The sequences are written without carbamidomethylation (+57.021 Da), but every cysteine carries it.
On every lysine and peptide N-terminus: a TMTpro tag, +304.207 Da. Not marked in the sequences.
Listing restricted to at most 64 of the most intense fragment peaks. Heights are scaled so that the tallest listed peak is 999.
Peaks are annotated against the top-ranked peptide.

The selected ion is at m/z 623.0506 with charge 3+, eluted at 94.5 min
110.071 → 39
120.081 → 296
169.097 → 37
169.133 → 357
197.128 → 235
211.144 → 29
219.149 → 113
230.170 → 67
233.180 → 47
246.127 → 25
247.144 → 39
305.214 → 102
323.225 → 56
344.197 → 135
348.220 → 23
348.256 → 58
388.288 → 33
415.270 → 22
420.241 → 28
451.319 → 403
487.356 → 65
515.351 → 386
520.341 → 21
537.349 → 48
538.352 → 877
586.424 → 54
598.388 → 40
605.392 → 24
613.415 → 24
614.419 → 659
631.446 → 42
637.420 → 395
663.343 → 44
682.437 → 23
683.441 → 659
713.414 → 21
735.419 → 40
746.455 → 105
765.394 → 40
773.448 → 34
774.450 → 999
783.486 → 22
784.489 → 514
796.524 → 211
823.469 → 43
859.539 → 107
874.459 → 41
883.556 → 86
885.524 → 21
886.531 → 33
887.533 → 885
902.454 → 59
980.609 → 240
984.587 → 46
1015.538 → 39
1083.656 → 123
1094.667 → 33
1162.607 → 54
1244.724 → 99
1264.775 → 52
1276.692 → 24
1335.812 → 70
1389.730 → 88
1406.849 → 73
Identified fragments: 451.319 is y1 +K | 538.352 is y2 +S | 637.420 is y3 +V | 784.489 is y4 +F | 883.556 is y5 +V | 980.609 is y6 +P | 515.351 is b2 +PL | 614.419 is b3 +V | 774.450 is b4 +C | 887.533 is b5 +L | 984.587 is b6 +P | 1083.656 is b7 +V | 520.341 is y2-18 | 487.356 is a2 | 586.424 is a3 | 746.455 is a4 | 859.539 is a5 | 169.133 is internal-PV-28 | 197.128 is internal-PV | 211.144 is internal-LP | 219.149 is internal-VF-28 | 247.144 is internal-VF | 344.197 is internal-PVF | 120.081 is imm. F | 305.214 is cleaved tag
Call: PLVCLPVFVSK (99%)
Molecular formula: C76[13C]14H149N15[15N]4O20S
Theoretical neutral mass: 1866.1298 Da
Precursor error: +0.1 ppm
Cleavages seen: 9 of 10
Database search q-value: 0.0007
Observed mass: 1866.130 Da
Specificity: one end was not made by the enzyme
Residues the ladder does not order: P1-L2

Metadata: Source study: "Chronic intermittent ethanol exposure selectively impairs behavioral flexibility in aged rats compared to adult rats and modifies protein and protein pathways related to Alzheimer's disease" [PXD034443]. The sample originates from Rattus norvegicus. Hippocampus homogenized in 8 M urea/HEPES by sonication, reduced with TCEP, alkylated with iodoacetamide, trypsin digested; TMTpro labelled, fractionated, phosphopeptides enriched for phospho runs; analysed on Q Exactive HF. Enzymatic digestion was performed using trypsin. Tandem mass spectra were obtained on Q Exactive HF.